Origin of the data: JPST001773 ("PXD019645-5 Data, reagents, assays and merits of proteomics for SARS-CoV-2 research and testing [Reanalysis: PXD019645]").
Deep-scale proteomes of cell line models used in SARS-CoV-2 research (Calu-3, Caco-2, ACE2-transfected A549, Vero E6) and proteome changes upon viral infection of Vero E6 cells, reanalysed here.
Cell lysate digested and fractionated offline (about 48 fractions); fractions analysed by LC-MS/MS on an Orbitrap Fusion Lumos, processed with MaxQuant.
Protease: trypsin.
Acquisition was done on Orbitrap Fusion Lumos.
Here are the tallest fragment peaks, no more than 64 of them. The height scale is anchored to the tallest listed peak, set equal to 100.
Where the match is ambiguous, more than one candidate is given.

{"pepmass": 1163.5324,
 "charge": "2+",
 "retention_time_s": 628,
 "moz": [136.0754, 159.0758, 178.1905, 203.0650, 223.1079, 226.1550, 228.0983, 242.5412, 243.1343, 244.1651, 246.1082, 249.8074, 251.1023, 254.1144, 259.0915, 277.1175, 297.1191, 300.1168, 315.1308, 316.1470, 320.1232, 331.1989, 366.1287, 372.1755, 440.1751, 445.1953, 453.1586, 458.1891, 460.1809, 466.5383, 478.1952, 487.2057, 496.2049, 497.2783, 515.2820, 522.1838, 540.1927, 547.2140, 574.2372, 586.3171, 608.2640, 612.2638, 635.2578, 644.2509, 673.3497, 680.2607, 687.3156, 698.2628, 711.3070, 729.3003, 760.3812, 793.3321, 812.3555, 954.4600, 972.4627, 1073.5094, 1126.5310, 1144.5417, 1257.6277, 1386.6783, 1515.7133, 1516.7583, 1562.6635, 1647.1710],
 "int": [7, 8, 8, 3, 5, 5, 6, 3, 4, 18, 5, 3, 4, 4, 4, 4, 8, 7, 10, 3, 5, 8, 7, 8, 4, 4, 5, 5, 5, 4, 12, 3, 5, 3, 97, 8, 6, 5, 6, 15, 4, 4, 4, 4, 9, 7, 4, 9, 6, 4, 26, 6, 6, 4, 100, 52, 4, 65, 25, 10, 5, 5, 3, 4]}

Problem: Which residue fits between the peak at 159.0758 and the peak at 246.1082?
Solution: Measured gap 87.0324 versus residue mass 87.0320: a match to serine (S).

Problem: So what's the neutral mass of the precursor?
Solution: Mass (neutral) 2325.050 Da, computed as (m/z − 1.00728) × 2.

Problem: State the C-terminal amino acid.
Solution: The residue is lysine (K).

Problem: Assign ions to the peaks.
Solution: y2 +PK = 244.1651, y3 +S = 331.1989, y5 +PS = 515.2820, y6 +A = 586.3171, y7 +S = 673.3497, y8 +S = 760.3812, y10 +PD = 972.4627, y11 +T = 1073.5094, y12 +A = 1144.5417, y13 +I = 1257.6277, y14 +E = 1386.6783, y15 +E = 1515.7133, b2 +SA = 159.0758, b3 +S = 246.1082, b5 +SY = 496.2049, b7 +SD = 698.2628, y2-18 = 226.1550, y10-18 = 954.4600, y12-18 = 1126.5310, b3-18 = 228.0983, b4-18 = 315.1308, b5-18 = 478.1952, b8-18 = 793.3321, internal-SD = 203.0650, internal-SY-28 = 223.1079, internal-IE = 243.1343, internal-SY = 251.1023, internal-EE = 259.0915, internal-PDS = 300.1168, internal-SDI = 316.1470, internal-YSD = 366.1287, internal-IEE = 372.1755, internal-SDIE = 445.1953, internal-SYSD = 453.1586, internal-PDSSA = 458.1891, internal-DIEE = 487.2057, imm Y = 136.0754

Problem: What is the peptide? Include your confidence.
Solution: SASSYSDIEEIATPDSSAPSSPK
ID confidence: 0.99
Other possibilities: none in contention

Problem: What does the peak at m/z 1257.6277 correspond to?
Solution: Peak m/z 1257.6277 -> y13: the last 13 residues (IATPDSSAPSSPK), charge 1+.

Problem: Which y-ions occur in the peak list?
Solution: y2, y3, y5, y6, y7, y8, y10, y11, y12, y13, y14 and y15.

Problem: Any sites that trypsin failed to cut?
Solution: No missed sites.

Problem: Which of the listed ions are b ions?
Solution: b2, b3, b5 and b7.